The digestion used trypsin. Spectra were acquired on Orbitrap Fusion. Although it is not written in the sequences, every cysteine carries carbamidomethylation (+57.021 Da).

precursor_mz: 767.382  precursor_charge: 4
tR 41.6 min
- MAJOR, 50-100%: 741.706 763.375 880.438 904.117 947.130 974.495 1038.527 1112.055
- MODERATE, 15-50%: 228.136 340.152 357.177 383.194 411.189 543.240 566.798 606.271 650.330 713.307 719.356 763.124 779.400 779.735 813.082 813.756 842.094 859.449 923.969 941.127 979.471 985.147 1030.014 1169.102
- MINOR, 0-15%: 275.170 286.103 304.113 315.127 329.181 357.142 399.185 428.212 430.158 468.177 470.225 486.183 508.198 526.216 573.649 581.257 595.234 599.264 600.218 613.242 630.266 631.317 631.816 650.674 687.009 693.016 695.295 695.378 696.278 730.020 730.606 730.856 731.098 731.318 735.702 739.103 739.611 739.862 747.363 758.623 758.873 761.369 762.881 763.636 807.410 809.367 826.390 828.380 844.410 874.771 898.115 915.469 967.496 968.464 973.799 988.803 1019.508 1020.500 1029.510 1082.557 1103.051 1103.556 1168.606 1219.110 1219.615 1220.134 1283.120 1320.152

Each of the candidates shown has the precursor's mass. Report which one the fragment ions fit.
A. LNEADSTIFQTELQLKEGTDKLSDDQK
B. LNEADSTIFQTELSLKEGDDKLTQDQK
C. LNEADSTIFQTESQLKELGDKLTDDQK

C

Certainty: 0.99
Annotation: 228.136 = b2, 275.170 = y2, 286.103 = int DST-H2O, 304.113 = int DST, 315.127 = int NEA, 329.181 = a3, 340.152 = b3-NH3, 357.177 = b3, 411.189 = b4-NH3, 428.212 = b4, 430.158 = int NEAD, 526.216 = b5-NH3, 543.240 = b5, 566.798 = y10(2+), 606.271 = y5, 613.242 = b6-NH3, 630.266 = b6, 631.317 = y11(2+), 631.816 = y11(2+) 13C, 713.307 = b7-H2O, 719.356 = y6, 731.318 = b7, 741.706 = y19(3+), 762.881 = precursor-H2O(4+), 763.124 = precursor-NH3(4+), 763.375 = precursor-NH3(4+) 13C, 779.400 = y20(3+), 779.735 = y20(3+) 13C, 807.410 = y14-NH3(2+), 813.082 = y21(3+), 826.390 = b8-H2O, 842.094 = y22(3+), 844.410 = b8, 859.449 = y15(2+), 880.438 = y23(3+), 904.117 = y24(3+), 915.469 = y16-NH3(2+), 923.969 = y16(2+), 947.130 = y25(3+), 974.495 = y17(2+), 985.147 = y26(3+), 1019.508 = y9, 1029.510 = y18-H2O(2+), 1030.014 = y18-NH3(2+), 1038.527 = y18(2+), 1103.051 = y19-H2O(2+), 1103.556 = y19-NH3(2+), 1112.055 = y19(2+), 1168.606 = y20(2+), 1169.102 = y20(2+) 13C, 1219.110 = y21(2+), 1219.615 = y21(2+) 13C, 1320.152 = y23(2+)